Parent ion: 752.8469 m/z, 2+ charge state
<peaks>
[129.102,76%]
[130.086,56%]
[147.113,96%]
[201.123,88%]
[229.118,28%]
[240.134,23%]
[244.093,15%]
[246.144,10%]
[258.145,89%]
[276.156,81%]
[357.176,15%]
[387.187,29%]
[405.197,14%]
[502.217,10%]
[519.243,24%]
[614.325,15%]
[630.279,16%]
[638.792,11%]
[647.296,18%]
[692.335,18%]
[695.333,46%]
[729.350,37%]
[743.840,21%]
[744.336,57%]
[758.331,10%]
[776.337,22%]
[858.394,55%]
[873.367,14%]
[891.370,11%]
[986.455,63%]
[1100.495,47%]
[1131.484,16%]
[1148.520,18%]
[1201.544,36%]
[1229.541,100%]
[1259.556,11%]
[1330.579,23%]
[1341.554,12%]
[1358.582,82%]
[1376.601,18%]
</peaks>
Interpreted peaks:
| m/z | ion |
|---|---|
| 147.113 | y1 |
| 276.156 | y2 |
| 405.197 | y3 |
| 519.243 | y4 |
| 647.296 | y5 |
| 776.337 | y6 |
| 891.370 | y7 |
| 1148.520 | y9 |
| 638.792 | y10 2+ |
| 695.333 | y11 2+ |
| 229.118 | b2 |
| 357.176 | b3 |
| 614.325 | b5 |
| 729.350 | b6 |
| 858.394 | b7 |
| 986.455 | b8 |
| 1100.495 | b9 |
| 1229.541 | b10 |
| 1358.582 | b11 |
| 129.102 | y1-H2O |
| 130.086 | y1-NH3 |
| 258.145 | y2-H2O |
| 387.187 | y3-H2O |
| 502.217 | y4-NH3 |
| 630.279 | y5-NH3 |
| 758.331 | y6-H2O |
| 873.367 | y7-H2O |
| 1131.484 | y9-NH3 |
| 1259.556 | y10-NH3 |
| 1341.554 | b11-NH3 |
| 201.123 | a2 |
| 1201.544 | a10 |
| 1330.579 | a11 |
| 743.840 | precursor-H2O 2+ |
| 744.336 | precursor-NH3 2+ |
| 244.093 | int NE |
Call: DLQTRDEQNEEK
ID confidence: confident, 99%
Not ruled out: none close
Modified residues: none
Molecular formula: C59H97N19O27
Monoisotopic mass: 1503.6801 Da
Mass error: -0.6 ppm
Bond coverage: 10 of 11
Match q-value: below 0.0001
Observed mass: 1503.679 Da
Order taken from the database: T4-R5

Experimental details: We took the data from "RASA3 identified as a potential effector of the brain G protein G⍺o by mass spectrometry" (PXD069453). The origin of the sample is Mus musculus. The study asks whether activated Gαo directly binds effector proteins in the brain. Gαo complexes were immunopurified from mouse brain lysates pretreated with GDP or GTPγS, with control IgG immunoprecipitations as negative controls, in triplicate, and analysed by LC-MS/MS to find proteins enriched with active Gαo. The sample: material: whole brain lysate immunoprecipitate; treatment: anti-Gαo IP, GTPγS; dose: 100 µM nucleotide; extract: gel plug in-gel tryptic digest. The proteins underwent trypsin digestion. Instrument used: Q Exactive Plus.